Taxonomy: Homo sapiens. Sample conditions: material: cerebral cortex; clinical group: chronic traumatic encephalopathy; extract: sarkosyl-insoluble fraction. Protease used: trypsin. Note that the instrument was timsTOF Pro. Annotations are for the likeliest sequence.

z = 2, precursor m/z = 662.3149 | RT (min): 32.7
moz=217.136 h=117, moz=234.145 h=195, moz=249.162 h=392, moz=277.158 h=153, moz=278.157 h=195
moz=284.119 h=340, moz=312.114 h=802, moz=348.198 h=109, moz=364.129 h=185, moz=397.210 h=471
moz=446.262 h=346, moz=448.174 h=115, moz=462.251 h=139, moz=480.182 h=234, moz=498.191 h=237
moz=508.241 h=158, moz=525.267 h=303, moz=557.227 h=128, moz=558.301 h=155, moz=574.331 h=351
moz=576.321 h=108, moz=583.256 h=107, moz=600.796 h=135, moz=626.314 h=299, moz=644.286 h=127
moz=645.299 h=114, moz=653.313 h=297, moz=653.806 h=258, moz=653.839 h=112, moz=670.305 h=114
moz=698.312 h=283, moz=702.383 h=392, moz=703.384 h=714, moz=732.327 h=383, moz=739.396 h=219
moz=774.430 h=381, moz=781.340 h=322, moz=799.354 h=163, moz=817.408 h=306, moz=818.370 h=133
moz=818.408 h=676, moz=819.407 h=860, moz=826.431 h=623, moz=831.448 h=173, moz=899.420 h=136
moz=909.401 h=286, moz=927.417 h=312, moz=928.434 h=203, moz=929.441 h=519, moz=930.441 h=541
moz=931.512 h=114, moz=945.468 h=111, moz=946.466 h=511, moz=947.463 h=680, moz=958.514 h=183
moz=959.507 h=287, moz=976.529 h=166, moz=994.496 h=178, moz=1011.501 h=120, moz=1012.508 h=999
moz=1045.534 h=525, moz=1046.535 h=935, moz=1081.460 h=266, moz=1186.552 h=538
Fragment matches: 234.15 = y2, 397.21 = y3, 525.27 = y4, 626.31 = y5, 739.40 = y6, 826.43 = y7, 1012.51 = y8, 1186.55 = y9, 312.11 = b2, 498.19 = b3, 698.31 = b5, 799.35 = b6, 927.42 = b7, 508.24 = y4-NH3, 994.50 = y8-H2O, 480.18 = b3-H2O, 781.34 = b6-H2O, 909.40 = b7-H2O, 284.12 = a2, 899.42 = a7, 653.31 = precursor-H2O++, 653.81 = precursor-NH3++
Likeliest peptide: HC[+71.0371]WSLTQYSK (99%)
Mass error: +5.7 ppm | Backbone bonds with an ion: 8 of 9 | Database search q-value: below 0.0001 | Species: Homo sapiens | Measured neutral mass: 1322.615 Da | Peptide ends: one end was not made by the enzyme